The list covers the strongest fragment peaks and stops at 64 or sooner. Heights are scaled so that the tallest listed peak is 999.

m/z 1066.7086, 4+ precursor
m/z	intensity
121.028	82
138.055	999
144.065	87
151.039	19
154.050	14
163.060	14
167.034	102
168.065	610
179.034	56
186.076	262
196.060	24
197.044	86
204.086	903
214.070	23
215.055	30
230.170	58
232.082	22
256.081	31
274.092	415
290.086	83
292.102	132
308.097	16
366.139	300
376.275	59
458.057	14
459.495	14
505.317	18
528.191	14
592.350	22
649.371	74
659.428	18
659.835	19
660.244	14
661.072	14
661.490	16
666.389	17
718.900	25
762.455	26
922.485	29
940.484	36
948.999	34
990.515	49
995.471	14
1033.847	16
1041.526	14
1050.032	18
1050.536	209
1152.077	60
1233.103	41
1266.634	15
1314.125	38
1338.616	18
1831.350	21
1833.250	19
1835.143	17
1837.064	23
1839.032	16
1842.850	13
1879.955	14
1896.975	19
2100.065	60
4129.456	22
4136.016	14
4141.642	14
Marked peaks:
y1 +K(tmt): 376.275
y2 +E: 505.317
y3 +S: 592.350
y4 +G: 649.371
y5 +I: 762.455
y6 +C(cam): 922.485
y9 +C(cam)AL: 1266.634
oxonium HexNAc fragment: 138.055
oxonium HexNAc fragment: 144.065
oxonium HexNAc-2H2O: 168.065
oxonium HexNAc-H2O: 186.076
oxonium HexNAc: 204.086
oxonium NeuAc-H2O: 274.092
oxonium NeuAc: 292.102
oxonium HexHexNAc: 366.139
oxonium Hex2HexNAc: 528.191
Y0++: 948.999
Y1++: 1050.536
Y2++: 1152.077
Y3++: 1233.103
Y4++: 1314.125
Y0: 1896.975
Y1: 2100.065
tag ion: 230.170
Peptide: (tmt)-NSSLC(cam)ALC(cam)IGSEK(tmt) with an N-glycan of about 2367 Da, composition not settled, 0.90

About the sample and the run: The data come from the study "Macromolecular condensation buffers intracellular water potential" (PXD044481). Sample from Mus musculus. Recorded for this sample: material: primary lung fibroblasts; tmt channels: control, hypoosmotic, hyperosmotic, low temperature, high temperature (duplicates) mixed in one run. Protease: trypsin. Instrument = Q Exactive; fragmentation = HCD.